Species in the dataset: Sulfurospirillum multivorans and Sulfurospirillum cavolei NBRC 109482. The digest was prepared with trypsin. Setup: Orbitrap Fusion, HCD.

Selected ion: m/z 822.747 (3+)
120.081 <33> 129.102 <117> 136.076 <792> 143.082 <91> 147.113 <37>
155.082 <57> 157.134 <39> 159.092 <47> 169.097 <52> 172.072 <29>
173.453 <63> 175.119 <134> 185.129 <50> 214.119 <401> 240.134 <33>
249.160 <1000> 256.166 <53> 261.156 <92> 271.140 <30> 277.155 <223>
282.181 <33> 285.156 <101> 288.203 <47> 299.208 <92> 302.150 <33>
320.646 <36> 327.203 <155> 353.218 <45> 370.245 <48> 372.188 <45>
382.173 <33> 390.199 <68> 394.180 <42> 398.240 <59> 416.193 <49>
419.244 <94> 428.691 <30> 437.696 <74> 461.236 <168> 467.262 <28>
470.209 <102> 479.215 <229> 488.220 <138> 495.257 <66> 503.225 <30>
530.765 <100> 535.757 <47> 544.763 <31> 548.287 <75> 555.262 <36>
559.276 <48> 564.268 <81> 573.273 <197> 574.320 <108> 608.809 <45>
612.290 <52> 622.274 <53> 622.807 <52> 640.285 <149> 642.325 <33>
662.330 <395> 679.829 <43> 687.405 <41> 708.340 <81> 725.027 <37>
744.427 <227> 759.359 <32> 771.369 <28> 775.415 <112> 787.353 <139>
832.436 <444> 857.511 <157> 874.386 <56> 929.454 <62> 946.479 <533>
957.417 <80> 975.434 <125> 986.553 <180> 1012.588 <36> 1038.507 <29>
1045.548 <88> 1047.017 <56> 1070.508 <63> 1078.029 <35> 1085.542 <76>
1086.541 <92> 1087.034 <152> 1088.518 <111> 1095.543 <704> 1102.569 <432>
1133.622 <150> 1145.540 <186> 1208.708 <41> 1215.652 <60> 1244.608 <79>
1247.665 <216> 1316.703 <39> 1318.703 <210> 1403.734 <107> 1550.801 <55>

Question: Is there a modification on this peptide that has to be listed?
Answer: No reportable modification.

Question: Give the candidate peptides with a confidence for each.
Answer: YLPGFNSHFSTIGVNGINEMIR
Estimated confidence: very strong

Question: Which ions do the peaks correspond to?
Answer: {"imm F": 120.081, "imm Y": 136.076, "internal PG": 155.082, "internal NG": 172.072, "y1": 175.119, "a2": 249.160, "internal GVN": 271.140, "b2": 277.155, "internal NGI": 285.156, "y2": 288.203, "internal PGF": 302.150, "internal PGFN": 416.193, "y3": 419.244, "internal INEM": 488.220, "internal PGFNS": 503.225, "y4": 548.287, "internal PGFNSH": 640.285, "y5": 662.330, "y6": 775.415, "y7": 832.436, "y8-NH3": 929.454, "y8": 946.479, "y19-NH3++": 1038.507, "y9": 1045.548, "y19++": 1047.017, "y10-NH3": 1085.542, "y20-H2O++": 1086.541, "y20-NH3++": 1087.034, "y20++": 1095.543, "y10": 1102.569, "y11": 1215.652, "y12": 1316.703, "y13": 1403.734, "y14": 1550.801}
Probable co-eluting peptide: AAALANFELGLLAENK, 2+, precursor 822.95. Ions: b2 143.082, y1 147.113, b3 214.119, y2 261.156, b4 327.203, y3 390.199, b5 398.240, y4 461.236, y5 574.320, y6 687.405, y7 744.427, y8 857.511, y9 986.553, y10 1133.622, y11 1247.665, y12 1318.703